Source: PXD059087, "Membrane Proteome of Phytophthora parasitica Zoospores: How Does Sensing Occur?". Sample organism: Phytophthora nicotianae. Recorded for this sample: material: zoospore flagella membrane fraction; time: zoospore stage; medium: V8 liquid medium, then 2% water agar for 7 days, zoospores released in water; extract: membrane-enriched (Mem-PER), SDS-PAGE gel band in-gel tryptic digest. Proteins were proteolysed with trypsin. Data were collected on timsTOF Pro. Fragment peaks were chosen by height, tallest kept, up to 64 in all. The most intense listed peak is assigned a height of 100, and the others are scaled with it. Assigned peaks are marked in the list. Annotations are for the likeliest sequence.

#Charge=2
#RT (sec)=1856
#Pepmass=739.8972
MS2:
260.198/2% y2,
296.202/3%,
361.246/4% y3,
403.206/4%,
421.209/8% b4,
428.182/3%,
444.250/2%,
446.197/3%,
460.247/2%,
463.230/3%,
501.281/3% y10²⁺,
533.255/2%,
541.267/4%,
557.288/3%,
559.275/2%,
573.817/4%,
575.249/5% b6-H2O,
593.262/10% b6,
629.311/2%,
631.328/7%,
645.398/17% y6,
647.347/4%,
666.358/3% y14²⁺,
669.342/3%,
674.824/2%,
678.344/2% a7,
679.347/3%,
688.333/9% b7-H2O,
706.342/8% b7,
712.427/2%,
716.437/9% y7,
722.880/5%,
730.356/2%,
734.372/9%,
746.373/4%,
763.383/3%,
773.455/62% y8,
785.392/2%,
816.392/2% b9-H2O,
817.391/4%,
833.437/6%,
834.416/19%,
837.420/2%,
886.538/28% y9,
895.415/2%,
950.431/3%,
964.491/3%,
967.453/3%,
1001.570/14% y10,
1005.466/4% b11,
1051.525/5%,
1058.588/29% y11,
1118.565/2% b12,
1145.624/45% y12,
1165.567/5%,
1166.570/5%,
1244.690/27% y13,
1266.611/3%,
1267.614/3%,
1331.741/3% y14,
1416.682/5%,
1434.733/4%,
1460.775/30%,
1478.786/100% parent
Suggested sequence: FSVSGDLGAGNITLK
Confidence: 99%
Runners-up: none
Modified residues: none | Formula: C65H107N17O22 | Backbone bonds with an ion: 12 of 14 | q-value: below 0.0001 | Observed mass: 1477.780 Da | Stretches of unproven order: G10-N11, L14-K15